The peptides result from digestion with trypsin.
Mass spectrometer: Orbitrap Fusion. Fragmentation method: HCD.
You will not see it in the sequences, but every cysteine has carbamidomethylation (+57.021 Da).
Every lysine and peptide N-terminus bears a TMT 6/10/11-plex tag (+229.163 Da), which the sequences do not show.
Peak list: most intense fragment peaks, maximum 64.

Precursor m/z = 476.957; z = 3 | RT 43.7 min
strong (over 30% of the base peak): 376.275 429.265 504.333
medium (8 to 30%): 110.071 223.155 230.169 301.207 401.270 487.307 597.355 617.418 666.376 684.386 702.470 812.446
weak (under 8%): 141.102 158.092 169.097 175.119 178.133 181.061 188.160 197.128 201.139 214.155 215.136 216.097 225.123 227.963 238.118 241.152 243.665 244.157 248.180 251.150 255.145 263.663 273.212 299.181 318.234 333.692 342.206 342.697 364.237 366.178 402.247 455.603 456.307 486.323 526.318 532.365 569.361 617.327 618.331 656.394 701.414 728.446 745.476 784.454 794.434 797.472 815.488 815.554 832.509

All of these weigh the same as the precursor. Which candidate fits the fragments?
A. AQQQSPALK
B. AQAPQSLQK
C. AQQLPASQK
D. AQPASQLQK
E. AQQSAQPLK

Pick D, AQPASQLQK.

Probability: 99%
Fragment assignments: 376.275: y1 | 504.333: y2 | 617.418: y3 | 745.476: y4 | 832.509: y5 | 301.207: b1 | 429.265: b2 | 526.318: b3 | 597.355: b4 | 684.386: b5 | 812.446: b6 | 486.323: y2-H2O | 487.307: y2-NH3 | 244.157: y2-NH3(2+) | 728.446: y4-NH3 | 815.488: y5-NH3 | 666.376: b5-H2O | 794.434: b6-H2O | 273.212: a1 | 401.270: a2 | 569.361: a4 | 656.394: a5 | 784.454: a6 | 141.102: internal-PA-CO | 169.097: internal-PA | 216.097: internal-SQ | 230.169: tag ion